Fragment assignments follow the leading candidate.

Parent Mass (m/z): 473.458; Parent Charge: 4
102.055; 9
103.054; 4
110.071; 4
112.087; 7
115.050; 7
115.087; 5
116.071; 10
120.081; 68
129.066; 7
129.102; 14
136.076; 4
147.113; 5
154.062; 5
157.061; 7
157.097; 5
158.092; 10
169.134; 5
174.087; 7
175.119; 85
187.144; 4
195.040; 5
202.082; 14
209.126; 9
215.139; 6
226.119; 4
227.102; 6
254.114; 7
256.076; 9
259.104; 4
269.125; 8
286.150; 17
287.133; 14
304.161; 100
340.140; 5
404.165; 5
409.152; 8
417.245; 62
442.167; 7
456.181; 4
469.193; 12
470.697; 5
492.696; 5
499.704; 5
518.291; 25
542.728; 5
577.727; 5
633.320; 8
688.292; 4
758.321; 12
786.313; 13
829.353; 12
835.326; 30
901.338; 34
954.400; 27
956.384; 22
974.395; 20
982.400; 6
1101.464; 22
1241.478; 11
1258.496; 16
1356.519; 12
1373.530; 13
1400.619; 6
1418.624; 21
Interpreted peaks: 175.119 (y1 +R); 304.161 (y2 +E); 417.245 (y3 +L); 209.126 (y3++); 518.291 (y4 +T); 633.320 (y5 +D); 202.082 (b2 +NS); 259.104 (b3 +G); 835.326 (b8); 982.400 (b9 +F); 1258.496 (b11 +FE); 1373.530 (b12 +D); 158.092 (y1-NH3); 286.150 (y2-H2O); 287.133 (y2-NH3); 758.321 (y12-H2O++); 1241.478 (b11-NH3); 174.087 (a2); 954.400 (a9); 129.102 (int(GV-CO)); 157.097 (int(GV)); 187.144 (int(TL-CO)); 215.139 (int(TL)); 102.055 (immonium E); 112.087 (immonium R-NH3); 120.081 (immonium F)
Leading candidate: NSGVDPVQFFEDTLER plus a calcium ion in place of two protons (+37.947 Da), site not determined
Posterior probability: 90%
Not ruled out: none in contention
Precursor neutral mass: 1889.803 Da

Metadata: Proteins were cut into peptides with trypsin. Tandem mass spectra were obtained on Q Exactive. Charge deconvolution was applied to those fragments whose charge was readable.